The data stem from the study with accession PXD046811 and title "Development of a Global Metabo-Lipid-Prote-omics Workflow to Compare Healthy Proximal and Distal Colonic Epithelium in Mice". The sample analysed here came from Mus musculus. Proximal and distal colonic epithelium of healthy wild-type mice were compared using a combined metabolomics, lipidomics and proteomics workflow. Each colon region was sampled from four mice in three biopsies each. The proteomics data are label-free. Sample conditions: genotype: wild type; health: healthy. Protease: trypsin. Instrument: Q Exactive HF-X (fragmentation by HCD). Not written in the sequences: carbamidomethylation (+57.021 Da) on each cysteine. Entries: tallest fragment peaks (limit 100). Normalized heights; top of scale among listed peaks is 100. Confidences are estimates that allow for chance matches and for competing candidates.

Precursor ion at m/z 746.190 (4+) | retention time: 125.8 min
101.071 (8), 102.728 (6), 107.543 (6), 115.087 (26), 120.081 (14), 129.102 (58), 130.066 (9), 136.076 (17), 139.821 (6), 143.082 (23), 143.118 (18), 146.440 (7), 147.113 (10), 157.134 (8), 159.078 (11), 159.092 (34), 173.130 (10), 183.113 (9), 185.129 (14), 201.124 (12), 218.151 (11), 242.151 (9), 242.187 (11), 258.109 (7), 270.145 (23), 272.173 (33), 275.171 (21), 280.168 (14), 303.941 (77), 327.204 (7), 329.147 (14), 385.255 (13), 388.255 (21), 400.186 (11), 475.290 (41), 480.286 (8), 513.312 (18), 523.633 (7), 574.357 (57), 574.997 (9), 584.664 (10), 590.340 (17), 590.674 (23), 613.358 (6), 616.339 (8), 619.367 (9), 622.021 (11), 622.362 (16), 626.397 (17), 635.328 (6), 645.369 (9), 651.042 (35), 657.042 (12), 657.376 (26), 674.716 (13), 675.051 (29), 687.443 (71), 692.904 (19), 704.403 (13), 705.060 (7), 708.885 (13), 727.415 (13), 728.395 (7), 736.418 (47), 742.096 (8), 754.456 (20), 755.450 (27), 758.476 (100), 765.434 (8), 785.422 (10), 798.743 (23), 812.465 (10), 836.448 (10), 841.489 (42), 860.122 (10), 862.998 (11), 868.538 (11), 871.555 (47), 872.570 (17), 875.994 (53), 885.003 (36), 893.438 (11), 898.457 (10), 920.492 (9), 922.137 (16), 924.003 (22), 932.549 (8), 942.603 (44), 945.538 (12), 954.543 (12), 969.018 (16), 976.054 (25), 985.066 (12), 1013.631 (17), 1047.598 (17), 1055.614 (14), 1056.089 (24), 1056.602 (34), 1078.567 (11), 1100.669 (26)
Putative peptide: LALKNQDKNIVFSPLSISAALALVSLGAK (0.99)
PTMs: none; Chemical formula: C136H233N35O39; Calculated mass: 2980.7325 Da; Backbone bonds with an ion: 19 of 28; Taxon: Mus musculus; Neutral mass: 2980.731 Da
What each peak is: 758.476 y8, 687.443 y7, 129.102 y1-H2O, 574.357 y6, 875.994 b16-H2O++, 736.418 b13++, 871.555 y9, 942.603 y10, 841.489 b15++, 475.290 y5, 885.003 b16++, 115.087 int. AA-CO, 657.376 b18+++ isotope, 1100.669 y12, 976.054 b18-H2O++, 1056.089 b20++, 143.082 int. AA, 590.674 b16+++ isotope, 275.171 y3, 388.255 y4, 692.904 b12++, 590.340 b16+++, 1047.598 b20-NH3++, 1013.631 y11, 185.129 b2, 120.081 F immonium, 704.403 b20+++, 727.415 b13-H2O++, 657.042 b18+++, 985.066 b18++, 201.124 y2-NH3, 159.078 int. SA, 218.151 y2, 147.113 y1, 242.151 int. LGA, 619.367 b11++, 157.134 a2, 101.071 Q immonium, 932.549 b17-H2O++, 765.434 b7-H2O, 742.096 b21+++, 327.204 int. NIV, 523.633 b14+++
Further peaks fit a co-eluting peptide: LKPEIKDVTEQLNLVTTWLQLQIPR (4+), giving 242.187 b2, 272.173 y2, 385.255 y3, 513.312 y4, 626.397 y5, 754.456 y6